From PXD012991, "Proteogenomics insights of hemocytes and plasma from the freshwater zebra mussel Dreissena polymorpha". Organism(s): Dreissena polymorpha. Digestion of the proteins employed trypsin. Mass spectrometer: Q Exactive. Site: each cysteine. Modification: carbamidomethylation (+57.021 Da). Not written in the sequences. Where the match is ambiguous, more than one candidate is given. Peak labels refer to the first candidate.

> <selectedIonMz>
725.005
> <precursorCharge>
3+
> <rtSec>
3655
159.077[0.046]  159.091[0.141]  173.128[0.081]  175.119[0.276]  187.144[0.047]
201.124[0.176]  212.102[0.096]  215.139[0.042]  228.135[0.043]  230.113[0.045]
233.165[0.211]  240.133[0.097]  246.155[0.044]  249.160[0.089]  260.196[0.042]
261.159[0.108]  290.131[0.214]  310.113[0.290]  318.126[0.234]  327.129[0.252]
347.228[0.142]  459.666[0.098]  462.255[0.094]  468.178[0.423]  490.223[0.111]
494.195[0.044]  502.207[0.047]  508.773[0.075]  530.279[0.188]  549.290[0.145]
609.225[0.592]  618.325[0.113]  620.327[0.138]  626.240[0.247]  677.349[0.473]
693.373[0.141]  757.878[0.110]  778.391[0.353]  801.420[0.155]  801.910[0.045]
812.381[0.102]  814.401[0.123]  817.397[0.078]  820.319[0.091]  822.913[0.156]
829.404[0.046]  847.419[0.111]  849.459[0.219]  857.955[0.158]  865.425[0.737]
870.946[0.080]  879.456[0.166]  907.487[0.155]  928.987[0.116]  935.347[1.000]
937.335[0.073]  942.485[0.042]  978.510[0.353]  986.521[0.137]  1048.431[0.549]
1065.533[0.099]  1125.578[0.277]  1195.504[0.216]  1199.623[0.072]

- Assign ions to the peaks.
  y2 (260.196); y3 (347.228); y4 (462.255); y5 (549.290); y6 (620.327); y7 (677.349); y8 (778.391); y9 (865.425); y10 (978.510); y11 (1125.578); b3 (310.113); b5 (494.195); b6 (609.225); b8 (820.319); b9 (935.347); b9^2+ (468.178); b10 (1048.431); b11 (1195.504); y9-18 (847.419); b9-17^2+ (459.666); TG internal (159.077); LS-28 internal (173.128); LS internal (201.124); PN internal (212.102); TGA internal (230.113); IF-28 internal (233.165); IF internal (261.159); DPN internal (327.129); PSDPND internal (626.240)

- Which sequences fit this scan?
  1. DGHPSDPNDIFLSTGASDSIK: 99%

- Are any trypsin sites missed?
  No missed sites.

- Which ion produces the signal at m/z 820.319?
  Assignment for m/z 820.319: b8, i.e. the first 8 residues (DGHPSDPN), charge 1+.

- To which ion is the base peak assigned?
  Ion b9 is the peak at m/z 935.347: the first 9 residues (DGHPSDPND), charge 1+.

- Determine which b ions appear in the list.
  b3, b5, b6, b8, b9, b10 and b11.